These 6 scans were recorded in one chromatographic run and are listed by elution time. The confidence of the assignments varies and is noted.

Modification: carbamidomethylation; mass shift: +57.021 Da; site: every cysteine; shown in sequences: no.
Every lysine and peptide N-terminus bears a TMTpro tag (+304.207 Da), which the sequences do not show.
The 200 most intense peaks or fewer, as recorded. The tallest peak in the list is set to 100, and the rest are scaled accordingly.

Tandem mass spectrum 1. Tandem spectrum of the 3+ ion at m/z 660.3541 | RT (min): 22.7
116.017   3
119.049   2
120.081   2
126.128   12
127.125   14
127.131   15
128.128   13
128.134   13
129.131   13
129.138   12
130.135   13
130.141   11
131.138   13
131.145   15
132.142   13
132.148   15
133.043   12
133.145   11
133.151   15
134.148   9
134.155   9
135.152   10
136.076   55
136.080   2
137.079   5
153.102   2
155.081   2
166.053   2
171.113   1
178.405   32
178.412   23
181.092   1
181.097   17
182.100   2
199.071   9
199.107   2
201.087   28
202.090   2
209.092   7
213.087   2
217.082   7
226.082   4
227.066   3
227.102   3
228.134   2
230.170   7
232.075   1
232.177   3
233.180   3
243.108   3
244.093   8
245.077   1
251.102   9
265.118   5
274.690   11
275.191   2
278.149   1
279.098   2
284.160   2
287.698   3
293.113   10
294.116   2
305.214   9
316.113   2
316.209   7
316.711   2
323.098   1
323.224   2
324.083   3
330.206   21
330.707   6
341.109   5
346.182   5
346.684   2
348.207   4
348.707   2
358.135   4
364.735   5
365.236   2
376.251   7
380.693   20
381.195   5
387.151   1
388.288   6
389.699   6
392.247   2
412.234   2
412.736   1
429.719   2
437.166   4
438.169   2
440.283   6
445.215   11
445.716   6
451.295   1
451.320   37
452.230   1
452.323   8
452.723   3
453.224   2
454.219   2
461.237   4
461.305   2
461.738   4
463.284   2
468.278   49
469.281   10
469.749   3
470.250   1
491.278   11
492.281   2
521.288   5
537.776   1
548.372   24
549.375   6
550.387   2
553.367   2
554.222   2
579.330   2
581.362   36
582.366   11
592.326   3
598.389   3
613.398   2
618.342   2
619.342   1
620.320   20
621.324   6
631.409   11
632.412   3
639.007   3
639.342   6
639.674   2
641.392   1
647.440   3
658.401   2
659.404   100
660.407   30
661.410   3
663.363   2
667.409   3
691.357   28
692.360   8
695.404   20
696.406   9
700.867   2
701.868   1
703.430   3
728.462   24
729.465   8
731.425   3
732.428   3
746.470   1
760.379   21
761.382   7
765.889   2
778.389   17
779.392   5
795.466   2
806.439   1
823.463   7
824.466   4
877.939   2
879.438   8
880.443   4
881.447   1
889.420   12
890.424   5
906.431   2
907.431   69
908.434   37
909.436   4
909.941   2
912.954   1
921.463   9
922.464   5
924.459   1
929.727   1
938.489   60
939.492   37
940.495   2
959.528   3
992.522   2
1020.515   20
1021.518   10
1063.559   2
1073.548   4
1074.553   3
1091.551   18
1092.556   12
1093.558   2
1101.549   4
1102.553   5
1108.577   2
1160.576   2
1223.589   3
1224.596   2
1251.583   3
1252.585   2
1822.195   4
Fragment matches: 451.320 is y1, 548.372 is y2, 274.690 is y2++, 631.409 is y3, 316.209 is y3++, 728.462 is y4, 364.735 is y4++, 959.528 is y6, 376.251 is b1, 491.278 is b2, 620.320 is b3, 691.357 is b4, 778.389 is b5, 907.431 is b6, 1020.515 is b7, 1091.551 is b8, 1251.583 is b9, 613.398 is y3-H2O, 760.379 is b5-H2O, 889.420 is b6-H2O, 1073.548 is b8-H2O, 463.284 is a2, 592.326 is a3, 663.363 is a4, 879.438 is a6, 992.522 is a7, 1063.559 is a8, 1223.589 is a9, 278.149 is int(PT[-18.0106]P), 316.113 is int(DEA), 133.043 is immonium C(cam), 305.214 is tag ion, 126.128 is tag reporter, 127.125 is tag reporter, 127.131 is tag reporter, 128.128 is tag reporter, 128.134 is tag reporter, 129.131 is tag reporter, 129.138 is tag reporter, 130.135 is tag reporter, 130.141 is tag reporter, 131.138 is tag reporter, 131.145 is tag reporter, 132.142 is tag reporter, 132.148 is tag reporter, 133.145 is tag reporter, 133.151 is tag reporter, 134.148 is tag reporter, 134.155 is tag reporter, 135.152 is tag reporter, 275.191 is y2++ M+1, 316.711 is y3++ M+1, 365.236 is y4++ M+1, 452.323 is y1 M+1, 492.281 is b2 M+1, 549.375 is y2 M+1, 621.324 is b3 M+1, 632.412 is y3 M+1, 692.360 is b4 M+1, 729.465 is y4 M+1, 761.382 is b5-H2O M+1, 779.392 is b5 M+1, 880.443 is a6 M+1, 881.447 is a6 M+2, 890.424 is b6-H2O M+1, 908.434 is b6 M+1, 909.436 is b6 M+2, 1021.518 is b7 M+1, 1074.553 is b8-H2O M+1, 1092.556 is b8 M+1, 1093.558 is b8 M+2, 1224.596 is a9 M+1, 1252.585 is b9 M+1
Likeliest peptide: ADEASELACPT[-18.0106]PK (0.90)
Modified residues: dehydration on T11 | Mass error: +3.9 ppm | Bonds covered: 12 of 12 | Species: Homo sapiens | Observed mass: 1978.040 Da | Residues the ladder does not order: none

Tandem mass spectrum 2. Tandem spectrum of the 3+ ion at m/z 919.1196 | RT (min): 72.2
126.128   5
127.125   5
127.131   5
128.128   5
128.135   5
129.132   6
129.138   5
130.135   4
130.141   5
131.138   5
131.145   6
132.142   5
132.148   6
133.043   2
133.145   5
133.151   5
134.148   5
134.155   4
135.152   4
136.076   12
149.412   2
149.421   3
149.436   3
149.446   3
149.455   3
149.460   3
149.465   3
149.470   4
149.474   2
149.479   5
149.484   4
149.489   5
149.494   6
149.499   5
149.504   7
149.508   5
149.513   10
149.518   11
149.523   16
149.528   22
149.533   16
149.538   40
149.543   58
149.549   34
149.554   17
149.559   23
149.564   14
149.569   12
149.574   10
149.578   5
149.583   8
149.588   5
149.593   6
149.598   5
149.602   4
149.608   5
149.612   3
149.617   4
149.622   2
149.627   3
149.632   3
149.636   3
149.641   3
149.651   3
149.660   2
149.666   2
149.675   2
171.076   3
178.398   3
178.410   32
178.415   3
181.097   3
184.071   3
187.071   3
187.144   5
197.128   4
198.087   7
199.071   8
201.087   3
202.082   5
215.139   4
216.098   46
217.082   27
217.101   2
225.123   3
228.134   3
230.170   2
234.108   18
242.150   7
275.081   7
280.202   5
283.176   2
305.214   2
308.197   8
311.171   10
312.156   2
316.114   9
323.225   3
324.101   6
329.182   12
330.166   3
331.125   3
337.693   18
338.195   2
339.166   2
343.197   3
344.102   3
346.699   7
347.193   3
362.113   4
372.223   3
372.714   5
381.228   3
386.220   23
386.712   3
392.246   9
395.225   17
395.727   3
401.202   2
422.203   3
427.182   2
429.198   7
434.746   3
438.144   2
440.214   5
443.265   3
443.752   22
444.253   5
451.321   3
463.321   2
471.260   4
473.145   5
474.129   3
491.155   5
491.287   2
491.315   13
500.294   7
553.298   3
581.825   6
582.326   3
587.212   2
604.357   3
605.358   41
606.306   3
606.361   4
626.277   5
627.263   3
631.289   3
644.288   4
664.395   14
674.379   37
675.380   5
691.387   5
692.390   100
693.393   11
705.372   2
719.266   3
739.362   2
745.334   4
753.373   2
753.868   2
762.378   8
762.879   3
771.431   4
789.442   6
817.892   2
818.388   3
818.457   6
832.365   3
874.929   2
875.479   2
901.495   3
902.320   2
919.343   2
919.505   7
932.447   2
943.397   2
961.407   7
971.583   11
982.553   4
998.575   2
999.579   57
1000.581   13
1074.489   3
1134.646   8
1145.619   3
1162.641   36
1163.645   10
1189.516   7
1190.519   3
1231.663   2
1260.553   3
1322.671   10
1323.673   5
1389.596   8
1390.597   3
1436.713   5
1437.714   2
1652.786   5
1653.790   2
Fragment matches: 234.108 is y2, 347.193 is y3, 392.246 is b1, 491.315 is b2, 605.358 is b3, 692.390 is b4, 789.442 is b5, 999.579 is b7, 1162.641 is b8, 1322.671 is b9, 1436.713 is b10, 1652.786 is b12, 216.098 is y2-H2O, 217.082 is y2-NH3, 329.182 is y3-H2O, 330.166 is y3-NH3, 674.379 is b4-H2O, 771.431 is b5-H2O, 982.553 is b7-NH3, 1145.619 is b8-NH3, 463.321 is a2, 664.395 is a4, 971.583 is a7, 1134.646 is a8, 308.197 is int(PPL), 316.114 is int(DAE), 331.125 is int(NSE), 343.197 is int(TLQ), 344.102 is int(CNS-H2O), 362.113 is int(CNS), 395.225 is int(SPPL), 429.198 is int(EIDA), 438.144 is int(YCN), 471.260 is int(PPLY), 491.155 is int(CNSE), 631.289 is int(PPLYC), 745.334 is int(PPLYCN), 133.043 is immonium C(cam), 136.076 is immonium Y, 305.214 is tag ion, 126.128 is tag reporter, 127.125 is tag reporter, 127.131 is tag reporter, 128.128 is tag reporter, 128.135 is tag reporter, 129.132 is tag reporter, 129.138 is tag reporter, 130.135 is tag reporter, 130.141 is tag reporter, 131.138 is tag reporter, 131.145 is tag reporter, 132.142 is tag reporter, 132.148 is tag reporter, 133.145 is tag reporter, 133.151 is tag reporter, 134.148 is tag reporter, 134.155 is tag reporter, 135.152 is tag reporter, 217.101 is y2-H2O M+1, 606.361 is b3 M+1, 675.380 is b4-H2O M+1, 693.393 is b4 M+1, 1000.581 is b7 M+1, 1163.645 is b8 M+1, 1323.673 is b9 M+1, 1437.714 is b10 M+1, 1653.790 is b12 M+1
Likeliest peptide: SVNSPPLYCNSEIDAEINTLQS (0.99)
Modified residues: only the fixed ones | Mass error: +1.0 ppm | Bonds covered: 12 of 21 | Species: Bos taurus | Observed mass: 2754.337 Da | Cleavage: one end was not made by the enzyme | Residues the ladder does not order: P6-L7, S11-E12, I13-T19, Q21-S22

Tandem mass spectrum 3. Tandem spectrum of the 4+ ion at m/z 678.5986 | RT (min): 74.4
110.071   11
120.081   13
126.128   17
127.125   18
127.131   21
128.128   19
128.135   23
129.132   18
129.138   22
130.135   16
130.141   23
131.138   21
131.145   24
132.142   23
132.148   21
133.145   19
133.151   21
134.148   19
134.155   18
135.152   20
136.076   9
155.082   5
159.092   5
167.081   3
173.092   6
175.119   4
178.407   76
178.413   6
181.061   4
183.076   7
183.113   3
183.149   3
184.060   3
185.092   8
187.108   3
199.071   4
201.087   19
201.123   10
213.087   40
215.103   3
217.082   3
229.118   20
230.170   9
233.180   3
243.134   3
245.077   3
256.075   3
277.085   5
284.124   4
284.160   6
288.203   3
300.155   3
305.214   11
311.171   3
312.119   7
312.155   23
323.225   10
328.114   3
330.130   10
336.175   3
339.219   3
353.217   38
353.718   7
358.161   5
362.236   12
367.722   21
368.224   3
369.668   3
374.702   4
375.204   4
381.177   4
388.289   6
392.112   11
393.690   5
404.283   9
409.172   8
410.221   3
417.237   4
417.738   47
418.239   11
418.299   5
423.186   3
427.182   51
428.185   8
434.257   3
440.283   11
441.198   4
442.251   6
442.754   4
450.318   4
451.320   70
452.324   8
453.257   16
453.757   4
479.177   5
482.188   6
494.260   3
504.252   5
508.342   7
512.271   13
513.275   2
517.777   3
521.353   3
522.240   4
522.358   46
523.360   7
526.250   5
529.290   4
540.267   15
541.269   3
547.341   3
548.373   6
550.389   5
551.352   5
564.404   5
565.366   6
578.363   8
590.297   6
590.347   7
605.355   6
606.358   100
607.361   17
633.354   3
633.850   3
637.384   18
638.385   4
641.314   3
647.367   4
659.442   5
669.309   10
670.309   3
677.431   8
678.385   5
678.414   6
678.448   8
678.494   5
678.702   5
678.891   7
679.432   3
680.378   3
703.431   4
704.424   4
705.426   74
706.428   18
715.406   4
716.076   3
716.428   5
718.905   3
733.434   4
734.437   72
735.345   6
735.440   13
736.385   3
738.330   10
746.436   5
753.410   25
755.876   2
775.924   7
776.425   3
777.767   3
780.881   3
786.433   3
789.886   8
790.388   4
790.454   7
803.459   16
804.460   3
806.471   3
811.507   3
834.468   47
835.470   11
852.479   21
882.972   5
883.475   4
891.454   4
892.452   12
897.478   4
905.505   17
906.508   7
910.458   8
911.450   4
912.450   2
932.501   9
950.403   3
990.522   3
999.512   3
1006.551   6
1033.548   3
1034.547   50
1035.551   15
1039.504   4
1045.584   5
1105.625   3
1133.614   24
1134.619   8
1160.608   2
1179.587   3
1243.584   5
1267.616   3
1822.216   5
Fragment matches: 451.320 is y1, 522.358 is y2, 637.384 is y3, 734.437 is y4, 367.722 is y4++, 789.886 is y11++, 362.236 is b1, 606.358 is b3, 705.426 is b4, 834.468 is b5, 905.505 is b6, 1034.547 is b7, 1133.614 is b8, 716.428 is y4-H2O, 780.881 is y11-H2O++, 578.363 is a3, 677.431 is a4, 806.471 is a5, 1006.551 is a7, 1105.625 is a8, 173.092 is int(EA-CO), 183.076 is int(EA-H2O), 185.092 is int(PD-CO), 187.108 is int(DV-CO), 201.087 is int(EA), 201.123 is int(VE-CO), 213.087 is int(PD), 215.103 is int(DV), 229.118 is int(VE), 243.134 is int(LE), 284.124 is int(PDA), 300.155 is int(VEA), 312.119 is int(EAE-H2O), 330.130 is int(EAE), 358.161 is int(DLE), 120.081 is immonium F, 305.214 is tag ion, 126.128 is tag reporter, 127.125 is tag reporter, 127.131 is tag reporter, 128.128 is tag reporter, 128.135 is tag reporter, 129.132 is tag reporter, 129.138 is tag reporter, 130.135 is tag reporter, 130.141 is tag reporter, 131.138 is tag reporter, 131.145 is tag reporter, 132.142 is tag reporter, 132.148 is tag reporter, 133.145 is tag reporter, 133.151 is tag reporter, 134.148 is tag reporter, 134.155 is tag reporter, 135.152 is tag reporter, 368.224 is y4++ M+1, 452.324 is y1 M+1, 523.360 is y2 M+1, 607.361 is b3 M+1, 638.385 is y3 M+1, 706.428 is b4 M+1, 735.440 is y4 M+1, 790.388 is y11++ M+1, 835.470 is b5 M+1, 906.508 is b6 M+1, 1035.551 is b7 M+1, 1134.619 is b8 M+1
Likeliest peptide: GPFVEAEVP[+15.9949]DVDLECPDAK (0.70); else another sequence or form (0.30)
Observed mass: 2710.365 Da

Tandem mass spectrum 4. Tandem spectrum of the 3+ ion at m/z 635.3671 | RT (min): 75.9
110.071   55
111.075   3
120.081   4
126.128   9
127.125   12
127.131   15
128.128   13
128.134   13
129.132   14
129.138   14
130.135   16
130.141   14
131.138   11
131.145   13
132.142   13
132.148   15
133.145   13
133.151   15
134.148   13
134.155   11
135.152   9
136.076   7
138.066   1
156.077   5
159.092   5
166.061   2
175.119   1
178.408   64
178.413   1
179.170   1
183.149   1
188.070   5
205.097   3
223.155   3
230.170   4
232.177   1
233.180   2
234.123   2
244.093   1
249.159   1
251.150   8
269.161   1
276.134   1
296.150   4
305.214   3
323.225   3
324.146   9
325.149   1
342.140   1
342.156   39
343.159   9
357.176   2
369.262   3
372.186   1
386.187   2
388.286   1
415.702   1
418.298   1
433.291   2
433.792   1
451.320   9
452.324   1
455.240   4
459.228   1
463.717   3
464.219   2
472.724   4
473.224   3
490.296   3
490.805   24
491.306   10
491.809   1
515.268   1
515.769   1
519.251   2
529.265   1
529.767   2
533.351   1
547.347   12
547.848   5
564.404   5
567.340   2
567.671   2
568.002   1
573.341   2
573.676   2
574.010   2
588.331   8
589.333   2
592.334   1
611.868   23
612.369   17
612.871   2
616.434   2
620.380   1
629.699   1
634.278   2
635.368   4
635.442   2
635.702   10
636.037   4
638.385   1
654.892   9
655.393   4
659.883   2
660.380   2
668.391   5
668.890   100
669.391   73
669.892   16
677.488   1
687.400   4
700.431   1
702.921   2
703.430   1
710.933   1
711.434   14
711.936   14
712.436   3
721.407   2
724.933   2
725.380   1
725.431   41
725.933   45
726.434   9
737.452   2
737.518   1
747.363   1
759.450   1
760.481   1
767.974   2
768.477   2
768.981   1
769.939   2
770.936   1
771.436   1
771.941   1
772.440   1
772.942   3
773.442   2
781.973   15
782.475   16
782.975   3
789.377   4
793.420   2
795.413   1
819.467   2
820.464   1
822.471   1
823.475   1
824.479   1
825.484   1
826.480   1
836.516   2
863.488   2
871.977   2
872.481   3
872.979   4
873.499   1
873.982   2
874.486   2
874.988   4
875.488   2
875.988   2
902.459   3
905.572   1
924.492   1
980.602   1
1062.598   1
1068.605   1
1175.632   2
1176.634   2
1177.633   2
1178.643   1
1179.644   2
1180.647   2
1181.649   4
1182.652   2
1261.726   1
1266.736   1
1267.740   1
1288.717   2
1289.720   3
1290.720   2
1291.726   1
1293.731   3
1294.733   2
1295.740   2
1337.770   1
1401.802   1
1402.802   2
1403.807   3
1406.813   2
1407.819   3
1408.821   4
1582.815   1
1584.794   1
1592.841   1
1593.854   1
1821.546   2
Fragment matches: 205.097 is y1, 342.156 is y2, 455.240 is y3, 924.492 is y7, 737.518 is b1, 369.262 is b1++, 433.291 is b2++, 980.602 is b3, 490.805 is b3++, 547.347 is b4++, 611.868 is b5++, 668.890 is b6++, 725.431 is b7++, 781.973 is b8++, 324.146 is y2-H2O, 659.883 is b6-H2O++, 660.380 is b6-NH3++, 635.368 is precursor+++, 223.155 is int(LH-CO), 244.093 is int(QD), 251.150 is int(LH), 357.176 is int(QDI), 110.071 is immonium H, 159.092 is immonium W, 305.214 is tag ion, 126.128 is tag reporter, 127.125 is tag reporter, 127.131 is tag reporter, 128.128 is tag reporter, 128.134 is tag reporter, 129.132 is tag reporter, 129.138 is tag reporter, 130.135 is tag reporter, 130.141 is tag reporter, 131.138 is tag reporter, 131.145 is tag reporter, 132.142 is tag reporter, 132.148 is tag reporter, 133.145 is tag reporter, 133.151 is tag reporter, 134.148 is tag reporter, 134.155 is tag reporter, 135.152 is tag reporter, 111.075 is immonium H M+1, 325.149 is y2-H2O M+1, 343.159 is y2 M+1, 433.792 is b2++ M+1, 491.306 is b3++ M+1, 491.809 is b3++ M+2, 547.848 is b4++ M+1, 612.369 is b5++ M+1, 612.871 is b5++ M+2, 669.391 is b6++ M+1, 669.892 is b6++ M+2, 725.933 is b7++ M+1, 726.434 is b7++ M+2, 782.475 is b8++ M+1, 782.975 is b8++ M+2
Likeliest peptide: KQDIENILHW (0.99)
Modified residues: only the fixed ones | Mass error: -0.9 ppm | Bonds covered: 9 of 9 | Species: Homo sapiens | Observed mass: 1903.079 Da | Cleavage: one end was not made by the enzyme | Residues the ladder does not order: none

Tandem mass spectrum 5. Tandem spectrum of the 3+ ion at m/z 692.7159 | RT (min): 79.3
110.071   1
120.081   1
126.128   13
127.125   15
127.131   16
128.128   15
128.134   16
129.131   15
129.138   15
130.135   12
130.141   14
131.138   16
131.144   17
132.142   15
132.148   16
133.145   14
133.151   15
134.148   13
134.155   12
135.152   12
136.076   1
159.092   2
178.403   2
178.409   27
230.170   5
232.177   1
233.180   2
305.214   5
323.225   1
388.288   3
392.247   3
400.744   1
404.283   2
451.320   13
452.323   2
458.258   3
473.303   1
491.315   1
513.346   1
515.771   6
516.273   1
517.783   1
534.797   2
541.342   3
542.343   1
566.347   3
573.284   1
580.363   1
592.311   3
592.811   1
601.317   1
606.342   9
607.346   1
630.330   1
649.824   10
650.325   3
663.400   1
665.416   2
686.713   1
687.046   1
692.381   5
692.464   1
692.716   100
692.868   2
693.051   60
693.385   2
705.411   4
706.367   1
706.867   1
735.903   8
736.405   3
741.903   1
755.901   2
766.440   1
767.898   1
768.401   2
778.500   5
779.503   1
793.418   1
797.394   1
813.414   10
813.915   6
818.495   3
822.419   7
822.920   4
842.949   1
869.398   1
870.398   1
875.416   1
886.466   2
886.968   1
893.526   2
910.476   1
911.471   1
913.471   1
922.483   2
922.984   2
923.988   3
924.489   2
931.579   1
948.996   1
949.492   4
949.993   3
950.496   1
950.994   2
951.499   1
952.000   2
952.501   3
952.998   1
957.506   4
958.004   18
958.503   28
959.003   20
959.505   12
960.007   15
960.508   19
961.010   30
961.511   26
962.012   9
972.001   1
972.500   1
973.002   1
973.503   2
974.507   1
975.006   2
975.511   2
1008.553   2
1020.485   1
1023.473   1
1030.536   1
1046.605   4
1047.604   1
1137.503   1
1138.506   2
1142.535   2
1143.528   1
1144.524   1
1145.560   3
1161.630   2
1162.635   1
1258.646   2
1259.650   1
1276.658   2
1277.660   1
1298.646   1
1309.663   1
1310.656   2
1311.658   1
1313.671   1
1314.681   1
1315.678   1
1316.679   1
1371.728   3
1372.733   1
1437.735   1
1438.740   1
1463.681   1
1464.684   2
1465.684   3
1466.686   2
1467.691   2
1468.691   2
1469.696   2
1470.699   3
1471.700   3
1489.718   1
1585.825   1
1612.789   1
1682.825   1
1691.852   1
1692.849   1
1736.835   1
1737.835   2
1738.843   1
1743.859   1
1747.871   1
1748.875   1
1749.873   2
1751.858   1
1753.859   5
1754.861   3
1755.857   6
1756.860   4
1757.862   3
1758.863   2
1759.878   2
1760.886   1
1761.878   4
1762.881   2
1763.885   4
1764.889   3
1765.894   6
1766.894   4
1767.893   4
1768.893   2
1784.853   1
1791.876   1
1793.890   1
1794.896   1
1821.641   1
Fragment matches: 451.320 is y1, 566.347 is y2, 665.416 is y3, 778.500 is y4, 893.526 is y5, 1030.536 is y6, 515.771 is y6++, 1145.560 is y7, 573.284 is y7++, 1258.646 is y8, 1371.728 is y9, 735.903 is y10++, 1585.825 is y11, 793.418 is y11++, 842.949 is y12++, 392.247 is b1, 491.315 is b2, 606.342 is b3, 705.411 is b4, 818.495 is b5, 931.579 is b6, 1046.605 is b7, 1298.646 is b9, 473.303 is b2-H2O, 686.713 is precursor-H2O+++, 692.716 is precursor+++, 305.214 is tag ion, 126.128 is tag reporter, 127.125 is tag reporter, 127.131 is tag reporter, 128.128 is tag reporter, 128.134 is tag reporter, 129.131 is tag reporter, 129.138 is tag reporter, 130.135 is tag reporter, 130.141 is tag reporter, 131.138 is tag reporter, 131.144 is tag reporter, 132.142 is tag reporter, 132.148 is tag reporter, 133.145 is tag reporter, 133.151 is tag reporter, 134.148 is tag reporter, 134.155 is tag reporter, 135.152 is tag reporter, 452.323 is y1 M+1, 516.273 is y6++ M+1, 607.346 is b3 M+1, 687.046 is precursor-H2O+++ M+1, 693.051 is precursor+++ M+1, 693.385 is precursor+++ M+2, 736.405 is y10++ M+1, 779.503 is y4 M+1, 1047.604 is b7 M+1, 1259.650 is y8 M+1, 1372.733 is y9 M+1
Likeliest peptide: SVDVILDDDLVDK, carrying a sodium ion in place of a proton (+21.982 Da) at an undetermined site (0.90)
Species: Homo sapiens | Observed mass: 2075.126 Da

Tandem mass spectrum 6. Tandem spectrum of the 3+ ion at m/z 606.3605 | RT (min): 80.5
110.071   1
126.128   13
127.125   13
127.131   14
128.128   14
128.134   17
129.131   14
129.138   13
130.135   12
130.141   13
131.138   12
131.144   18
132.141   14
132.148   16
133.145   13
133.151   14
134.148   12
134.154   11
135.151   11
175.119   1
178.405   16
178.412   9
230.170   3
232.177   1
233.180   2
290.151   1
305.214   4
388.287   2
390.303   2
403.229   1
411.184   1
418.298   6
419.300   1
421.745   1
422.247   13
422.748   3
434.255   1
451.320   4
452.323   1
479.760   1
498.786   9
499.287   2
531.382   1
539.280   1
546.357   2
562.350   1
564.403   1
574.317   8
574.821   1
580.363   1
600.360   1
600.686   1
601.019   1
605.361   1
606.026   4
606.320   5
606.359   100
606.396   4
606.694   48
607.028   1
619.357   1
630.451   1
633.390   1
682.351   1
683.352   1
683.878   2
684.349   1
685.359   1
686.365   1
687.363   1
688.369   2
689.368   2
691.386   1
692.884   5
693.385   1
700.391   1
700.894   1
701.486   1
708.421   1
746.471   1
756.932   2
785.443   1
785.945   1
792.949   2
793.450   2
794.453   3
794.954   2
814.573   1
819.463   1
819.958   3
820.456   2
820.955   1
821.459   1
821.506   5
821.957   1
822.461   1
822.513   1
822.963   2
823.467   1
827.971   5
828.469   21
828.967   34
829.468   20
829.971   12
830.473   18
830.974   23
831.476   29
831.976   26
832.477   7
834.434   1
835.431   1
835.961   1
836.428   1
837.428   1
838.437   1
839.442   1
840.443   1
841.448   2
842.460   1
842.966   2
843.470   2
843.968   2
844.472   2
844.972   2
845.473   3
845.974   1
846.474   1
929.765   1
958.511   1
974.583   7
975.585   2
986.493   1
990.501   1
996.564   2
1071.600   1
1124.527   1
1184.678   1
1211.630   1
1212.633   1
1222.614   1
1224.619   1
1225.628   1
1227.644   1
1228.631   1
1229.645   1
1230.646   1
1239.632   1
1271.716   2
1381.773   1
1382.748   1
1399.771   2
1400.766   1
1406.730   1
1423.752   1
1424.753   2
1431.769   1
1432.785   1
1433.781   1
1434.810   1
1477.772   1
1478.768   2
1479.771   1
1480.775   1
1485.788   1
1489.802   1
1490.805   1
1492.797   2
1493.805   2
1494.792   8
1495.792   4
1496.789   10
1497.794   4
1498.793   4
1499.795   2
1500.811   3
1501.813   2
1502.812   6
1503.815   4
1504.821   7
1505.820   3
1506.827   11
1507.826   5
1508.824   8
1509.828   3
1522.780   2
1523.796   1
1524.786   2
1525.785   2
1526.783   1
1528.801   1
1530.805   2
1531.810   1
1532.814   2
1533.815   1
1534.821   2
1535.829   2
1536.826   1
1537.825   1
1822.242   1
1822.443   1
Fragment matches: 451.320 is y1, 580.363 is y2, 708.421 is y3, 821.506 is y4, 958.511 is y5, 479.760 is y5++, 1071.600 is y6, 1184.678 is y7, 1271.716 is y8, 1399.771 is y9, 700.391 is y9++, 418.298 is b1, 546.357 is b2, 633.390 is b3, 746.471 is b4, 996.564 is b6, 562.350 is y2-H2O, 1381.773 is y9-H2O, 1382.748 is y9-NH3, 390.303 is a1, 600.360 is precursor-H2O+++, 600.686 is precursor-NH3+++, 606.359 is precursor+++, 305.214 is tag ion, 126.128 is tag reporter, 127.125 is tag reporter, 127.131 is tag reporter, 128.128 is tag reporter, 128.134 is tag reporter, 129.131 is tag reporter, 129.138 is tag reporter, 130.135 is tag reporter, 130.141 is tag reporter, 131.138 is tag reporter, 131.144 is tag reporter, 132.141 is tag reporter, 132.148 is tag reporter, 133.145 is tag reporter, 133.151 is tag reporter, 134.148 is tag reporter, 134.154 is tag reporter, 135.151 is tag reporter, 419.300 is b1 M+1, 452.323 is y1 M+1, 601.019 is precursor-NH3+++ M+1, 606.694 is precursor+++ M+1, 607.028 is precursor+++ M+2, 700.894 is y9++ M+1, 822.513 is y4 M+1, 1400.766 is y9 M+1
Likeliest peptide: IQSLLDIQEK, carrying a sodium ion in place of a proton (+21.982 Da) at an undetermined site (0.40); else another sequence or form (0.60)
Observed mass: 1816.060 Da

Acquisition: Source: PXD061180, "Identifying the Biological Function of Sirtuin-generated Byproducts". Derived from Homo sapiens. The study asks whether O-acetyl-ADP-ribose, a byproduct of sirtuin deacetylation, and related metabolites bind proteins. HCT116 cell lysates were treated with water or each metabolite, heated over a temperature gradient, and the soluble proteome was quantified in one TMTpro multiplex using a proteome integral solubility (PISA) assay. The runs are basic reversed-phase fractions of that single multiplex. Conditions of this sample: strain: HCT116; material: cell lysate; extract: soluble fraction after 48-58 °C heat gradient; multiplexed treatments: water control, O-acetyl-ADP-ribose, ADP-ribose, nicotinamide, NAD, AMP (1 mM each). Digestion protease: trypsin. Acquisition details: instrument Orbitrap Fusion Lumos, fragmentation HCD.